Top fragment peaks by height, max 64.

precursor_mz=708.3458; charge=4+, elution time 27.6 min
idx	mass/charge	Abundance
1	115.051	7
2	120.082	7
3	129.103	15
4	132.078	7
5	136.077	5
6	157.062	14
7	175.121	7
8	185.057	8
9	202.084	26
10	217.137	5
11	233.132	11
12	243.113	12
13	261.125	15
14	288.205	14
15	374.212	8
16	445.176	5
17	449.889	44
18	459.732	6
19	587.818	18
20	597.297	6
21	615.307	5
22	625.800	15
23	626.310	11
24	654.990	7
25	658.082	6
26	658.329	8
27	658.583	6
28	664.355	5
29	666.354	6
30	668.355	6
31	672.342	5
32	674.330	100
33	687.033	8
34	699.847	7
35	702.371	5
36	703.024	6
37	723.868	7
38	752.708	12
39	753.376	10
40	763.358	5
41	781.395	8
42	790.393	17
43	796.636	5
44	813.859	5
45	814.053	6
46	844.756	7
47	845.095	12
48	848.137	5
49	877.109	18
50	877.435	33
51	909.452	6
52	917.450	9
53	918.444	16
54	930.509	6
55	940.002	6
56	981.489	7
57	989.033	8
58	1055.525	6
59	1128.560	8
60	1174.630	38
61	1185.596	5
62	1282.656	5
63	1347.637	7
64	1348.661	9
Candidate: SNPYIFFKEEEVPGGFAHDEKAYR
Certainty: 99%
Elemental formula: C131H184N32O39
Error: +5.0 ppm
Matched intensity: 58%
Bond coverage: 14 of 23
From protein: Dissimilatory-type sulfite reductase subunit alpha (dsrA, A0A4P6I528)
Residues whose order the peaks leave open: S1-N2, G15-A17, E20-Y23
Ion assignments:
internal-GG	115.051
imm. F	120.082
imm. Y	136.077
y1	175.121
b2-NH3	185.057
b2	202.084
internal-PY-CO	233.132
internal-PY	261.125
internal-PYI	374.212
b4-NH3	445.176
y12³⁺	449.889
y7²⁺	459.732
y10²⁺	597.297
y11²⁺	625.800
y22⁴⁺	658.082
y22⁴⁺ 13C	658.329
y22⁴⁺ 13C2	658.583
y5	666.354
internal-PYIFF	668.355
y12²⁺	674.330
y13²⁺	723.868
y19³⁺	752.708
y6	781.395
y20³⁺	790.393
y21³⁺	844.756
y21³⁺ 13C	845.095
y22³⁺	877.109
y16²⁺	917.450
y7	918.444
y17²⁺	981.489
y19²⁺	1128.560
y12	1347.637

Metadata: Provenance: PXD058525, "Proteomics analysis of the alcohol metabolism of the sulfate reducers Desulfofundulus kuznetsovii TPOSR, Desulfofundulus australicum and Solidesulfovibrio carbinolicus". Peptides were generated by digestion with trypsin. For these measurements the instrument was Orbitrap Exploris 480 and fragmentation was done by HCD.